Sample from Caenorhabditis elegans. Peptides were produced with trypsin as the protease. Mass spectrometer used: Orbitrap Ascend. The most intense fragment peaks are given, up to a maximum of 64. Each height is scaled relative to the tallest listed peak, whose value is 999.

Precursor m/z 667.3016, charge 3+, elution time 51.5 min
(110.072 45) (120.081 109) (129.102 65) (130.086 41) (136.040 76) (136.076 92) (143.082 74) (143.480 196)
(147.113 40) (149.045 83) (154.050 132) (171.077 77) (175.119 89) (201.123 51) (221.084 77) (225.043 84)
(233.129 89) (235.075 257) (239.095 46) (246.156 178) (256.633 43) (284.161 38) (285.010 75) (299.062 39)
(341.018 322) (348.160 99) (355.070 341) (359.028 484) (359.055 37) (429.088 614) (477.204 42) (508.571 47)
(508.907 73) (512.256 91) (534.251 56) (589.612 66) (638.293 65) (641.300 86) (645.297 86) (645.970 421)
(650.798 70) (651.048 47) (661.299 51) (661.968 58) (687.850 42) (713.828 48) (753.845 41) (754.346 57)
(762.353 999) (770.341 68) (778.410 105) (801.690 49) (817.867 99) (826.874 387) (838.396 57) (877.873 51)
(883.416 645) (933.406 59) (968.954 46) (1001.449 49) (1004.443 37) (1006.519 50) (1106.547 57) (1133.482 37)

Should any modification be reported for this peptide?
Yes - oxidation on M2.

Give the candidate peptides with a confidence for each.
SM(ox)IEPHREAYEEHEAR (confidence 99%)

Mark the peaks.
{"y(12)^2+": 762.35, "y(14)^2+": 883.42, "precursor-CH4SO^3+": 645.97, "y(13)^2+": 826.87, "b(2)": 235.08, "y(2)": 246.16, "y(13)-H2O^2+": 817.87, "b(3)": 348.16, "Imm-Y": 136.08, "y(4)": 512.26, "y(1)": 175.12, "y(10)^2+": 645.30, "y(5)": 641.30, "b(2)-CH4SO": 171.08, "y(6)": 770.34, "y(15)^3+": 638.29, "y(7)": 933.41, "y(12)-NH3^2+ 13C": 754.35, "b(9)^2+": 534.25, "precursor-H2O^3+": 661.30, "b(14)^2+": 877.87, "y(11)^2+": 713.83, "Imm-H": 110.07, "y(4)^2+": 256.63, "b(4)": 477.20, "y(12)-NH3^2+": 753.85, "b(3)-CH4SO": 284.16, "y(8)": 1004.44, "y(9)": 1133.48}